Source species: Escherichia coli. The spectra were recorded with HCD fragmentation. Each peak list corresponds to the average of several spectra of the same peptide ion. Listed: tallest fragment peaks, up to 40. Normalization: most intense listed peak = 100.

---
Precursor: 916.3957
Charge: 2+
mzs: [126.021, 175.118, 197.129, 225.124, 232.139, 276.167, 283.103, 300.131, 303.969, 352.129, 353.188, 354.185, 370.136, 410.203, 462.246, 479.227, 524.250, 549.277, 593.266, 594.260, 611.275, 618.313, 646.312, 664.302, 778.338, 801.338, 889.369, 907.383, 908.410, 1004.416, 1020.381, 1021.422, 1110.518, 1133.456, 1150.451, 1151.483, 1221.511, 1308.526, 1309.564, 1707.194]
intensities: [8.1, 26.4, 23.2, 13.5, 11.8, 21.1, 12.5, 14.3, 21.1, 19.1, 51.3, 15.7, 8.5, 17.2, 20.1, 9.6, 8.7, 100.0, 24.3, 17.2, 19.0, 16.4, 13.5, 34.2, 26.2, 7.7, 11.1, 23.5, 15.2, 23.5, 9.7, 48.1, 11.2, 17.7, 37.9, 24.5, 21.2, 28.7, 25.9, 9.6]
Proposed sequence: Q(pyro)IQGNSAENENN(deam)SWTR (confidence 95%); alternatively Q(pyro)IQGNSAENEN(deam)NSWTR (confidence 5%)
The doubt is over which residue is modified.
Modifications: cyclisation to pyroglutamate on Q1 and deamidation on N12
Molecular formula: C74H110N24O31
Calculated monoisotopic mass: 1830.7769 Da
Bond coverage: 14 of 15
Protein's organism: Escherichia coli
Peak labels under the best match:
m/z 175.118: y1
m/z 276.167: y2
m/z 462.246: y3
m/z 549.277: y4
m/z 664.302: y5
m/z 778.338: y6
m/z 907.383: y7
m/z 1021.422: y8
m/z 1150.451: y9
m/z 1221.511: y10
m/z 1308.526: y11
m/z 225.124: b2
m/z 353.188: b3
m/z 410.203: b4
m/z 524.250: b5
m/z 611.275: b6
m/z 646.312: y5-H2O
m/z 889.369: y7-H2O
m/z 1004.416: y8-NH3
m/z 1133.456: y9-NH3
m/z 593.266: b6-H2O
m/z 594.260: b6-NH3
m/z 1151.483: b11-NH3
m/z 197.129: a2
m/z 300.131: int QGN
m/z 354.185: b3 iso1